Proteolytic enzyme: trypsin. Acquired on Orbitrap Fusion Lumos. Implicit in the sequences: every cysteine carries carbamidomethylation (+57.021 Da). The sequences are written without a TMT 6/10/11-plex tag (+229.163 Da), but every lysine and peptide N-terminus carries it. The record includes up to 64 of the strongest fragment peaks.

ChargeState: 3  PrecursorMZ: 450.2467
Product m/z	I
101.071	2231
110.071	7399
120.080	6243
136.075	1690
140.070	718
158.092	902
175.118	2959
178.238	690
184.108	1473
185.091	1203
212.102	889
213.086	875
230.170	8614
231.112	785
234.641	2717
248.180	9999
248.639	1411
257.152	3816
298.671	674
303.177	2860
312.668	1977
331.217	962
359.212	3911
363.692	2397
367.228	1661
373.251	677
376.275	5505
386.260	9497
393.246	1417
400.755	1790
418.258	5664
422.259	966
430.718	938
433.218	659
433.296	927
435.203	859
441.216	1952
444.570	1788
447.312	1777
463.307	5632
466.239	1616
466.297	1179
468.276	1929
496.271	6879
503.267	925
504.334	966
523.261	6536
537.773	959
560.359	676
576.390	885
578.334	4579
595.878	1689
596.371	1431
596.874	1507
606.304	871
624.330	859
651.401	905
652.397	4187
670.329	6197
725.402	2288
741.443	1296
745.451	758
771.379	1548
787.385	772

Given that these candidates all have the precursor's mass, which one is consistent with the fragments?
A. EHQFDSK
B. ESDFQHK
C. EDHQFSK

Answer: A (EHQFDSK).

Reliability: very strong, 99%
Fragment assignments:
230.170  tag ion
110.071  immonium H
496.271  b2
120.080  immonium F
463.307  y2
376.275  y1
578.334  y3
359.212  b1
725.402  y4
101.071  immonium Q
312.668  b3²⁺
468.276  a2
444.570  precursor-NH3³⁺
248.639  b2²⁺
331.217  a1
435.203  b5-NH3²⁺
624.330  b3